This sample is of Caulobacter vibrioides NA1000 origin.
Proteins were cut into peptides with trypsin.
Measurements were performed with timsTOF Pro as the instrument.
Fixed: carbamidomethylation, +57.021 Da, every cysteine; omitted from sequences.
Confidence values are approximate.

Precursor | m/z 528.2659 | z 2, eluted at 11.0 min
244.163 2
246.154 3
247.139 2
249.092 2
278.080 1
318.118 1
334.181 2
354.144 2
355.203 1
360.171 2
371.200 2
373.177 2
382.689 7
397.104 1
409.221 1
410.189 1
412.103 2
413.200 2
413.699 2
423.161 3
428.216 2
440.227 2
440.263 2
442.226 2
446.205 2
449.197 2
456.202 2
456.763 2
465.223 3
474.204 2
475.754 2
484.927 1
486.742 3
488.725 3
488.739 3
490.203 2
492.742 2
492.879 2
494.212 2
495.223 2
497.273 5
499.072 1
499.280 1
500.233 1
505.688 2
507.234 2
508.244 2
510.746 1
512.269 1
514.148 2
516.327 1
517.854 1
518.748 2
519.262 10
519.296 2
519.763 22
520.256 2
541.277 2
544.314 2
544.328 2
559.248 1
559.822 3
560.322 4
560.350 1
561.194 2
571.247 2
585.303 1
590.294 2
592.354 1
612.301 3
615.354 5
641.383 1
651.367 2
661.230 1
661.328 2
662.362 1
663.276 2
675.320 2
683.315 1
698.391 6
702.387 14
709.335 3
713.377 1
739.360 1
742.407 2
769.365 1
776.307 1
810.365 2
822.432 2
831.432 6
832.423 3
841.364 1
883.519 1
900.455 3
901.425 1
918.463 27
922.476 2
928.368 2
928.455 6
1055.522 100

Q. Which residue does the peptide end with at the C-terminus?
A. R, arginine.

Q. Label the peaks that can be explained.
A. 246.154 -> y2 +AR | 544.314 -> y5 +QAV | 615.354 -> y6 +A | 702.387 -> y7 +S | 831.432 -> y8 +Q[Deamidated] | 918.463 -> y9 +S | 354.144 -> b3 +HSQ[Deamidated] | 810.365 -> b8 | 900.455 -> y9-H2O | 901.425 -> y9-NH3 | 423.161 -> b4-H2O | 519.262 -> precursor-H2O 2+ | 1055.522 -> precursor

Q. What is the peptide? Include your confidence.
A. HSQ[Deamidated]SAQAVAR, 99%

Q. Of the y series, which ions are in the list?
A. y2, y5, y6, y7, y8 and y9.

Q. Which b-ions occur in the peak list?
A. b3 and b8.

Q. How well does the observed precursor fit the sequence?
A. Referenced to the computed m/z of 528.2651, the error is +1.6 ppm.

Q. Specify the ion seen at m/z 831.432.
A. m/z 831.432 represents y8, namely the last 8 residues (QSAQAVAR), charge 1+.